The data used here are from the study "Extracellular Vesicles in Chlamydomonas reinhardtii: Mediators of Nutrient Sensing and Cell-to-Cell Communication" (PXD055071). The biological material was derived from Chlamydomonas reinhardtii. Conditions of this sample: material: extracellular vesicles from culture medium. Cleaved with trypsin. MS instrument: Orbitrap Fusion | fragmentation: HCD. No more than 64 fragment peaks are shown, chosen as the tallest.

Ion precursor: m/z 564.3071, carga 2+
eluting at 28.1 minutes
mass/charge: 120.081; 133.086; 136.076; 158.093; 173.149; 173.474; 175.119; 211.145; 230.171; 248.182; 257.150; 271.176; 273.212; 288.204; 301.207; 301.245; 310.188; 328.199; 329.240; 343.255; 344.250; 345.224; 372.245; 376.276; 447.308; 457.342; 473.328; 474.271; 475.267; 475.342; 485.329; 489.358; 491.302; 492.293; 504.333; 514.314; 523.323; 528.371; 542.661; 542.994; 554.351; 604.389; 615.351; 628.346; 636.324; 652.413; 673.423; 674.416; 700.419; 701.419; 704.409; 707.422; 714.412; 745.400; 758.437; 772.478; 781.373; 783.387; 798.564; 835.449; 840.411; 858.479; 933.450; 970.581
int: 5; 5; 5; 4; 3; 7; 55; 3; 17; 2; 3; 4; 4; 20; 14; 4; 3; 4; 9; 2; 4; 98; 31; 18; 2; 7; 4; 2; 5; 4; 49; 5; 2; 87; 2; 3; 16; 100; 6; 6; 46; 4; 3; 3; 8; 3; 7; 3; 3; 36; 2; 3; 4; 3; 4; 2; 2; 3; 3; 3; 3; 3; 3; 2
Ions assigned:
175.12 → y1
288.20 → y2
345.22 → y3
492.29 → y4
301.21 → b1
372.25 → b2
485.33 → b3
636.32 → b4
783.39 → b5
840.41 → b6
158.09 → y1-NH3
271.18 → y2-NH3
328.20 → y3-NH3
475.27 → y4-NH3
273.21 → a1
344.25 → a2
120.08 → imm(F)
230.17 → whole tag
Potential peptides:
- [TMT6plex]-AALC[Trioxidation]FGLR	strong, 90%
PTMs: a TMT 6/10/11-plex tag on the N-terminus and trioxidation on C4
Intensity explained: 53%
Backbone bonds with an ion: 7 of 7
From protein: VWFA domain-containing protein (CHLRE_08g364300v5, A0A2K3DGS4)
Location: 346-353
Protein's organism: Chlamydomonas reinhardtii
Neutral mass: 1126.600 Da
Stretches of unproven order: none